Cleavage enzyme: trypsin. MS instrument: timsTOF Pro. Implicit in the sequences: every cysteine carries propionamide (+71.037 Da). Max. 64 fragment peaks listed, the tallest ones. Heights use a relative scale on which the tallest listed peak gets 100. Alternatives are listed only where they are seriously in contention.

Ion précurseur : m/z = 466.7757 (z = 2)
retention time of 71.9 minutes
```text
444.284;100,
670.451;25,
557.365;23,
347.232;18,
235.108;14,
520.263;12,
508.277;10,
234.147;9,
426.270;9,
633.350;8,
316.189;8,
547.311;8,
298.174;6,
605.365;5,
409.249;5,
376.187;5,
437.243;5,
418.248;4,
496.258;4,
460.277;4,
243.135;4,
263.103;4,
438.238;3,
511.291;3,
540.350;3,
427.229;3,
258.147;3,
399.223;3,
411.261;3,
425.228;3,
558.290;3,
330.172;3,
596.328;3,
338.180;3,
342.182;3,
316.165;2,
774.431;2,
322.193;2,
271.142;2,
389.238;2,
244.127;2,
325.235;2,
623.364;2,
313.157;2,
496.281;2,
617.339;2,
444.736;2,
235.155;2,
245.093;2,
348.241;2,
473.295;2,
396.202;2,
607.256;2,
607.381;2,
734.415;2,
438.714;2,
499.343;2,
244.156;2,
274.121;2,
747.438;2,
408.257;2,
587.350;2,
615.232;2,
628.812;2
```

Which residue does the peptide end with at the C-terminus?
Lysine, symbol K.

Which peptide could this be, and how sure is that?
1) DFLIPLSK (almost certain)

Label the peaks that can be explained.
234.147	y2 +SK
347.232	y3 +L
444.284	y4 +P
557.365	y5 +I
670.451	y6 +L
263.103	b2 +DF
376.187	b3 +L
426.270	y4-H2O
540.350	y5-NH3
245.093	b2-H2O
235.108	a2
298.174	internal PLS
411.261	internal IPLS

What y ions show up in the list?
y2, y3, y4, y5 and y6.